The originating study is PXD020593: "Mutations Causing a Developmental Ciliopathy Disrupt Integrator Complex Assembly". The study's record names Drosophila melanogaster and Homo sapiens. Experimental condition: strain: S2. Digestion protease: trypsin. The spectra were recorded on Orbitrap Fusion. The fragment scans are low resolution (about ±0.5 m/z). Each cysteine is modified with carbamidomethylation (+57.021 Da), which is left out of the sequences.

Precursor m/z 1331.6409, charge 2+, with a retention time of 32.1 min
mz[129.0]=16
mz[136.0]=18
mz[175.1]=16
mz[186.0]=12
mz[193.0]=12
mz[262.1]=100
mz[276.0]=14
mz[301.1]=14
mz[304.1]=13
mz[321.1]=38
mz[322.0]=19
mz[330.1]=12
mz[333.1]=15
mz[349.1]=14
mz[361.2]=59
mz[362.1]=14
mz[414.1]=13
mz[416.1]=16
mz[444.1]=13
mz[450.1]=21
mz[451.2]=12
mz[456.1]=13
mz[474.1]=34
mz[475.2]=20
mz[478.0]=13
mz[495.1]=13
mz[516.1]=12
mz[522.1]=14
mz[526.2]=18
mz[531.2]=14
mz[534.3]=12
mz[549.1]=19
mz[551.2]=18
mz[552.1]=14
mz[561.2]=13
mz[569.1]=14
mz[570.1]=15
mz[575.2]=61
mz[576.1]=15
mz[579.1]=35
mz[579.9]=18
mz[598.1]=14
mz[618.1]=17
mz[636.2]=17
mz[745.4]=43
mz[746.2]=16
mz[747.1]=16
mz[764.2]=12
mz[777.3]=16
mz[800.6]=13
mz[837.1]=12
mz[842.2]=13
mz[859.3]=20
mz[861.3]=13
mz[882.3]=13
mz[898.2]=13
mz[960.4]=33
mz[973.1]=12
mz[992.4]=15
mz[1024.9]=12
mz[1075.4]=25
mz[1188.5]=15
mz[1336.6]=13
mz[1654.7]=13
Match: GAGYTFGQDISETFNNTNGLTLVSR (prob. 0.99)
PTMs: none
Chemical formula: C115H176N32O41
Explained intensity: 51%
Bond coverage: 13 of 24
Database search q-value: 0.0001
Taxon: Drosophila melanogaster
Neutral mass: 2661.267 Da
Residues the ladder does not order: G1-A2, F6-F14, G19-L20
Fragment annotation:
mz,ion
262.1,y2
575.2,y5
361.2,y3
745.4,y7
321.1,a4
579.1,b6-H2O
474.1,y4
960.4,y9
450.1,b5
859.3,y8
136.0,imm Y
636.2,b7-H2O
746.2,y7 isotope
175.1,y1
129.0,b2
992.4,b10-H2O
576.1,y5 isotope
1188.5,y11
362.1,y3 isotope
349.1,b4
764.2,b8-H2O
186.0,b3